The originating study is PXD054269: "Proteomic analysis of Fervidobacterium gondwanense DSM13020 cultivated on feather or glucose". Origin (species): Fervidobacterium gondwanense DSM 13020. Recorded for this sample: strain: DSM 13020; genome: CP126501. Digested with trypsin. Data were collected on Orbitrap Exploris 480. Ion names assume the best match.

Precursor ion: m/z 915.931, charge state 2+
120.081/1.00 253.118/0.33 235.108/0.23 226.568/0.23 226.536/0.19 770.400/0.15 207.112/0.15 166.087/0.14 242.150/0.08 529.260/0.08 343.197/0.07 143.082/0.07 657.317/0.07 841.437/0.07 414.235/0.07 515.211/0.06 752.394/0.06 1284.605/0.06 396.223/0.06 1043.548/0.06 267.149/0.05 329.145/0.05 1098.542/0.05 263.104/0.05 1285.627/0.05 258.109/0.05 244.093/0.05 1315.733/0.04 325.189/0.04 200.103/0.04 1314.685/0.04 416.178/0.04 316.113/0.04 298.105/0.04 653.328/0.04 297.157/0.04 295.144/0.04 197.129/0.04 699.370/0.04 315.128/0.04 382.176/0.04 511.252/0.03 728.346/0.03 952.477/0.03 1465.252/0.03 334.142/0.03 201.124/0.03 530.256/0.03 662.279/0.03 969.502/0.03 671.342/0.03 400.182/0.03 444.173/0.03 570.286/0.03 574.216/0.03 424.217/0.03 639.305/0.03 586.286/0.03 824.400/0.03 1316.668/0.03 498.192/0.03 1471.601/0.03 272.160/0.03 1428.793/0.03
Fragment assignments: [(120.081, "imm. F"), (143.082, "b2"), (166.087, "y1"), (200.103, "internal-AQ"), (201.124, "internal-VT"), (235.108, "y2-H2O"), (242.150, "b3"), (244.093, "internal-DQ"), (253.118, "y2"), (258.109, "internal-QE"), (263.104, "internal-DF"), (267.149, "internal-FF-CO"), (272.160, "internal-AVT"), (295.144, "internal-FF"), (298.105, "internal-EAD-H2O"), (315.128, "internal-ADQ"), (316.113, "internal-EAD"), (325.189, "b4-H2O"), (329.145, "internal-AQE"), (334.142, "internal-ADF"), (343.197, "b4"), (382.176, "y3-H2O"), (396.223, "b5-H2O"), (400.182, "y3"), (414.235, "b5"), (416.178, "internal-TADQ"), (444.173, "internal-QEAD"), (511.252, "b6-H2O"), (529.260, "b6"), (639.305, "b7-H2O"), (657.317, "b7"), (662.279, "y5"), (752.394, "b8-H2O"), (770.400, "b8"), (824.400, "b9-NH3"), (841.437, "b9"), (952.477, "b10-NH3"), (969.502, "b10"), (1098.542, "b11"), (1284.605, "b13")]
Rank 1: AAVTADQIAQEADFFSF (0.99)
PTMs: none
Formula: C83H119N19O28
Calculated monoisotopic mass: 1829.8472 Da
Backbone bonds with an ion: 15 of 16
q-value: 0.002
Observed mass: 1829.847 Da
Specificity: one end was not made by the enzyme